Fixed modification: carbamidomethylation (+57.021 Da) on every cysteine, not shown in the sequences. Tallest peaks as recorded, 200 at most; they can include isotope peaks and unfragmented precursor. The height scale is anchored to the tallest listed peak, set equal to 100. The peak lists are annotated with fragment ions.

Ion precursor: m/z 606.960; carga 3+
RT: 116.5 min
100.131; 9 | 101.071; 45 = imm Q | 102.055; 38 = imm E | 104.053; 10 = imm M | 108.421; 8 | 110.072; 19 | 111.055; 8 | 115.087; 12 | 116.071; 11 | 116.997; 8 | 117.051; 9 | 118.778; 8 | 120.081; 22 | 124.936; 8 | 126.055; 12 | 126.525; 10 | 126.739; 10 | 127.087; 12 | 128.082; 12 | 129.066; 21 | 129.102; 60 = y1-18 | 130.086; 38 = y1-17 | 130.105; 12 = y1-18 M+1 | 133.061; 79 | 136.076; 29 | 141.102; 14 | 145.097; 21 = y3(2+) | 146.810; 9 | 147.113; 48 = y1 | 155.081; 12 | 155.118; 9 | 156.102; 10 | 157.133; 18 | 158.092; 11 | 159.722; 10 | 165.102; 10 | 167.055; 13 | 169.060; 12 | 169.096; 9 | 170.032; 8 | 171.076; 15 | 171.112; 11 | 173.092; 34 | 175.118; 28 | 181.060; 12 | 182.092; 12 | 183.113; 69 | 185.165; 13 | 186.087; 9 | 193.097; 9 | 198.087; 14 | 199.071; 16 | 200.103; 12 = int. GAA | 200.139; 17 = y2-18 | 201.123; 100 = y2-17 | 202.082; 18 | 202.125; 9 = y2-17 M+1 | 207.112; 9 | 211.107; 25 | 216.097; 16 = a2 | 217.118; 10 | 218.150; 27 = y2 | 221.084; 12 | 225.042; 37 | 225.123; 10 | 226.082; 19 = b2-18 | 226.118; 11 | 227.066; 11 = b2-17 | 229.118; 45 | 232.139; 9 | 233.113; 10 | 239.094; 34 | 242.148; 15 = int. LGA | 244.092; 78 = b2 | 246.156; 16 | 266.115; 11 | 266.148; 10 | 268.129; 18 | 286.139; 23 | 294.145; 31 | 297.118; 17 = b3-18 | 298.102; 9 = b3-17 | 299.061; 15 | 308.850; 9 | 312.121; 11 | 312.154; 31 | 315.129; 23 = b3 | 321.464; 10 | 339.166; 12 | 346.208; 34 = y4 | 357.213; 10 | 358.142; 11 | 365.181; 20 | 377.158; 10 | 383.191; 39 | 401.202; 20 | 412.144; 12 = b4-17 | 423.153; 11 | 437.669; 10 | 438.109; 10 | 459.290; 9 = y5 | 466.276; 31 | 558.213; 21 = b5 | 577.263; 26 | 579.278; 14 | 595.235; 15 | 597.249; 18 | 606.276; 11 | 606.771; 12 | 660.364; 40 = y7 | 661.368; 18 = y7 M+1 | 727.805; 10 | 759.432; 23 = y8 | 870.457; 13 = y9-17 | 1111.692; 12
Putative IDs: {"DQANELNM(+15.99)QVSNLGAAK": "99%"}
Modifications: oxidation on M8; Theoretical neutral mass: 1817.8578 Da; Backbone bonds with an ion: 10 of 16; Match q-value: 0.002; Neutral mass: 1817.858 Da; Order not shown by the fragments: D1-Q2, N4-E5, L6-Q9, S11-N12

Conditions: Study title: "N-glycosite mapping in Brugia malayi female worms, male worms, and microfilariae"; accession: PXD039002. The biological source of the sample is Brugia malayi. Conditions of this sample: material: whole worms; time: adult male; treatment: PNGase F deglycosylation in 18O water; extract: total tryptic peptides (no enrichment). Digestion enzyme: trypsin. Acquisition instrument: Q Exactive.